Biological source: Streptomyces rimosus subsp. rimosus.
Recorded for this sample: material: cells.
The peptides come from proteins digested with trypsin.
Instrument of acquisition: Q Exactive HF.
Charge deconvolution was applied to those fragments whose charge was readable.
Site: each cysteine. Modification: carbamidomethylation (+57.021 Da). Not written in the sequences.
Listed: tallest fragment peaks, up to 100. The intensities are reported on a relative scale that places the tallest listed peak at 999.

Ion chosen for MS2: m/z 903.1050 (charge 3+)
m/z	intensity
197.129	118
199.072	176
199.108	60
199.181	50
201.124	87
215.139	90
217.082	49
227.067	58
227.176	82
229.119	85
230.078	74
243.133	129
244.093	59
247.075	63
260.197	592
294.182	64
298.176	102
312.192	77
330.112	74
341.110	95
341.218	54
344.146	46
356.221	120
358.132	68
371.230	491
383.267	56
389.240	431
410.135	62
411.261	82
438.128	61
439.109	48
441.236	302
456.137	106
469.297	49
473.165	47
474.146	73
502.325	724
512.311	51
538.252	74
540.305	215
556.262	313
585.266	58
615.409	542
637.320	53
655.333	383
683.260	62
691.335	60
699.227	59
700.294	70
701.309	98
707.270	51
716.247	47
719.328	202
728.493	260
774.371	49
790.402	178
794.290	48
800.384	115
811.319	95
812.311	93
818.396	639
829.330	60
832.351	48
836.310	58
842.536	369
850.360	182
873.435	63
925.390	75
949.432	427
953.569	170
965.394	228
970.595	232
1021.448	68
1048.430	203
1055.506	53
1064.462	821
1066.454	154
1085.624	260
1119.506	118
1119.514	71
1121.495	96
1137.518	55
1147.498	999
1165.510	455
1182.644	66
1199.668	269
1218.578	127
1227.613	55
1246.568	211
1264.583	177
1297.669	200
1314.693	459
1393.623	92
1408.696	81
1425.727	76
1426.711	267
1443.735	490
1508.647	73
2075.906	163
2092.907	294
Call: VPTLEDYMDTVEDNDQNLLLEIK
Confidence: highly likely
Close rivals: PVTLEDYMDTVEDNDQNLLLEIK (less likely)
Two adjacent residues could be the other way round.
Theoretical neutral mass: 2706.2946 Da
Share of listed intensity explained: 80%
Cleavages seen: 20 of 22
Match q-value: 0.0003
Source protein: Glycerophosphoryl diester phosphodiesterase (ugpQ4, A0ABY3ZA53)
Protein positions: 130-152
Precursor neutral mass: 2706.293 Da
Order not fixed by the main ion series: V1-P2, I22-K23
Fragment matches under the best match:
b10-H2O 1147.50
b9 1064.46
y4 502.33
b7 818.40
y2 260.20
y5 615.41
y3-H2O 371.23
y12 1443.74
y11 1314.69
b10 1165.51
y3 389.24
b8 949.43
b6 655.33
y7 842.54
int. PTLED 556.26
int. PTLE 441.24
b18 2092.91
y10 1199.67
y12-NH3 1426.71
y9 1085.62
y6 728.49
y8 970.60
b5 540.31
b11-H2O 1246.57
int. PTLEDY 719.33
y11-NH3 1297.67
a7 790.40
b11 1264.58
int. DT-H2O 199.07
y8-NH3 953.57
int. LE 243.13
int. LLE 356.22
b2 197.13
b7-H2O 800.38
b3 298.18
b12 1393.62
int. TL 215.14
int. TV 201.12
int. VE 229.12
int. LL 227.18
b4 411.26
int. PTL 312.19
y12-H2O 1425.73
int. DN 230.08
b13 1508.65
int. EDND 474.15
y10-NH3 1182.64
int. PTL-H2O 294.18
int. MD 247.08
int. PT 199.11
int. DQ 244.09
a4 383.27
a10 1137.52
int. NLL 341.22
b6-H2O 637.32
a5 512.31
int. LL-CO 199.18
int. DT 217.08
int. DNDQ 473.17
int. VED 344.15